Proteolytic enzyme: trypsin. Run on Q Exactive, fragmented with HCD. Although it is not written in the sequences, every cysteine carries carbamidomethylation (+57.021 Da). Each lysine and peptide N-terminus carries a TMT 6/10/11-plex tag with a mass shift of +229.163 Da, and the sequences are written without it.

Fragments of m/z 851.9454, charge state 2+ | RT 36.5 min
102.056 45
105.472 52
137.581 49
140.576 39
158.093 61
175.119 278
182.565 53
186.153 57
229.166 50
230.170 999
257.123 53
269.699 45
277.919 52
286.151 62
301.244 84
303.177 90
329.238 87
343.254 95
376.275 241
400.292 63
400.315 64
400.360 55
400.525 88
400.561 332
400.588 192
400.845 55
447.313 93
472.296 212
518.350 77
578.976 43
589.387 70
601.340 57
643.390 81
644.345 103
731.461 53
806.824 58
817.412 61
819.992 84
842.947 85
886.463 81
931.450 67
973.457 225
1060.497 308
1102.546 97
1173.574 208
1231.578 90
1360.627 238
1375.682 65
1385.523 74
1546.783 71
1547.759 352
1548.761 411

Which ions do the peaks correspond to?
175.119 -> y1, 303.177 -> y2, 643.390 -> y5, 886.463 -> y7, 1102.546 -> y9, 1231.578 -> y10, 1360.627 -> y11, 343.254 -> b1, 472.296 -> b2, 601.340 -> b3, 817.412 -> b5, 931.450 -> b6, 1060.497 -> b7, 1173.574 -> b8, 158.093 -> y1-NH3, 286.151 -> y2-NH3, 842.947 -> precursor-H2O 2+, 102.056 -> Imm-E, 230.170 -> tag ion

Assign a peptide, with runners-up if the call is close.
1. LEESENELVQQR | 99%

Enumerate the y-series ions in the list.
y1, y2, y5, y7, y9, y10 and y11.

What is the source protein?
Uncharacterized protein (Trim30d, A0ABK0L4N2), residues 215 to 226.

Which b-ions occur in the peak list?
b1, b2, b3, b5, b6, b7 and b8.